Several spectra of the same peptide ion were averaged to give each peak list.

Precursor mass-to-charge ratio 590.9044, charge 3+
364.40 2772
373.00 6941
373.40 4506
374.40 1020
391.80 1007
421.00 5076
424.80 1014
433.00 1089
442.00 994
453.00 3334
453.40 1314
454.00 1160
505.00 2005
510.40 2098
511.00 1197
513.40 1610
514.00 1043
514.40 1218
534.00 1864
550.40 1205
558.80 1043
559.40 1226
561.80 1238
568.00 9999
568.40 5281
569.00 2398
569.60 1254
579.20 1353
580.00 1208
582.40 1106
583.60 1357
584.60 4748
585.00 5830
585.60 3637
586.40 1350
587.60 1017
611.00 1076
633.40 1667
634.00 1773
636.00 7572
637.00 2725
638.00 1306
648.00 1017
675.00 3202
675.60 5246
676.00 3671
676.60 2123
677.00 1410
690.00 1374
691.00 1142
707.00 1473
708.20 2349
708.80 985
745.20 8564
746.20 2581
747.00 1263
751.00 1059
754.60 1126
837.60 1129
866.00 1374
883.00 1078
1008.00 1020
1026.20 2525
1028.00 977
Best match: MMELMDDC[+57.0215]PNLMDR
Certainty: almost certain, 99%
Formula: C69H115N19O25S5
Theoretical neutral mass: 1769.6915 Da
Share of listed intensity explained: 45%
Bond coverage: 9 of 13
What each peak is:
373.00 → y6++
421.00 → y3+
453.00 → y7++
505.00 → b4+
511.00 → y8++
534.00 → y4+
568.00 → y9++
585.00 → precursor-H2O+++
636.00 → b5+
637.00 → b5+ iso1
648.00 → y5+
675.60 → b11++
745.20 → y6+
746.20 → y6+ iso1
754.60 → y12++
1026.20 → b8+

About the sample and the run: Sample: Danio rerio. The data were collected using CID fragmentation. The fragment scans are low resolution (about ±0.5 m/z).